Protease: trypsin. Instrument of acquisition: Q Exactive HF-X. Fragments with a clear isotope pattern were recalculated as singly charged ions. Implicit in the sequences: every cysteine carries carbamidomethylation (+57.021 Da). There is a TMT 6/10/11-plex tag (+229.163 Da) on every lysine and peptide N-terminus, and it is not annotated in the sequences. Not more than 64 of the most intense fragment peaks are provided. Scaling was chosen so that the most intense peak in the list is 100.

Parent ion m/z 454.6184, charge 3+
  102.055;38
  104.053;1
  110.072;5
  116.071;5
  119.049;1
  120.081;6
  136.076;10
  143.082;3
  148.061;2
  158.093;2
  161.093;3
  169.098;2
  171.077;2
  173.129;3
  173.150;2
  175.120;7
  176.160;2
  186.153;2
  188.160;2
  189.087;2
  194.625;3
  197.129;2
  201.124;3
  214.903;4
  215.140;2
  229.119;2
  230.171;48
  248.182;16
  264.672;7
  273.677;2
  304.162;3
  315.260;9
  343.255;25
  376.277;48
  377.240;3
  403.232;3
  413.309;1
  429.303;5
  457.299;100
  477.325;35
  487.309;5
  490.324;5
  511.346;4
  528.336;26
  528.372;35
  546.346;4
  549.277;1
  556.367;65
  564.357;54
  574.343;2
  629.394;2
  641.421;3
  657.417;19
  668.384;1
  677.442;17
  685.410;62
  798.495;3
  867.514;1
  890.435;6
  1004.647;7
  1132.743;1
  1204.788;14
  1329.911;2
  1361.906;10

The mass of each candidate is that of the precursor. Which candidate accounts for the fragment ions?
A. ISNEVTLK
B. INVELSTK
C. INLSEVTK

The answer is B. A count of matched b and y ions gives 2 for A, 9 for B and 5 for C.

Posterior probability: 0.99
Fragment matches:
- 102.055: imm E
- 161.093: internal-ST-CO
- 171.077: internal-ST-H2O
- 173.129: internal-LS-CO
- 189.087: internal-ST
- 201.124: internal-LS
- 229.119: internal-VE
- 230.171: cleaved tag
- 273.677: y3-H2O²⁺
- 315.260: a1
- 343.255: b1
- 376.277: y1
- 429.303: a2
- 457.299: b2
- 477.325: y2
- 528.372: a3
- 546.346: y3-H2O
- 556.367: b3
- 564.357: y3
- 657.417: a4
- 668.384: b4-NH3
- 677.442: y4
- 685.410: b4
- 798.495: b5
- 867.514: b6-H2O